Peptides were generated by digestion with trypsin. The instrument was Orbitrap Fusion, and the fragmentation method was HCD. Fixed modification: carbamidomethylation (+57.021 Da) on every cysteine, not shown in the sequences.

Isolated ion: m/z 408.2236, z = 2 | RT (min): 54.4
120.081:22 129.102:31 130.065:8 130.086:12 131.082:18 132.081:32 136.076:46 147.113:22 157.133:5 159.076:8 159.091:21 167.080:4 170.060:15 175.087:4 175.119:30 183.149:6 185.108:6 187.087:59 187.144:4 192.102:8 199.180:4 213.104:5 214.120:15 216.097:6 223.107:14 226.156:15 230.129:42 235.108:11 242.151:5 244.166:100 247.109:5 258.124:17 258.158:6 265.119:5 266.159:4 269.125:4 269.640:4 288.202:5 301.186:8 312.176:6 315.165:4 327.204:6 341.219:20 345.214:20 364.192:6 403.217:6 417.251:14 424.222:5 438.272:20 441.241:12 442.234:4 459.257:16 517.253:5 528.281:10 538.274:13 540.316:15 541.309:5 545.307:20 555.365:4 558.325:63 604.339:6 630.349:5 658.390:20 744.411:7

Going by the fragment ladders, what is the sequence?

The precursor appears at m/z 408.2236 with charge 2+; its neutral mass is 814.433 Da.

For the y series, read from the C-terminus and start from water plus a proton (19.018):
y1 147.113: +128.095 = K
y2 244.166: +97.053 = P
y3 345.214: +101.048 = T
y4 459.257: +114.043 = N
y5 558.325: +99.068 = V
y6 744.411: +186.086 = W
Last y ion to whole peptide (MH+): 71.03 = A

AWVNTPK matches; calculated mass 814.434 Da.

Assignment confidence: 0.99
Explained peaks: y1-H2O = 129.102; y1-NH3 = 130.086; y1 = 147.113; imm(W) = 159.091; y2-H2O = 226.156; y4 2+ = 230.129; y2 = 244.166; b2 = 258.124; int. VNT = 315.165; y3-H2O = 327.204; y3 = 345.214; y6-NH3 2+ = 364.192; y4-NH3 = 442.234; y4 = 459.257; y5-H2O = 540.316; y5 = 558.325; y6 = 744.411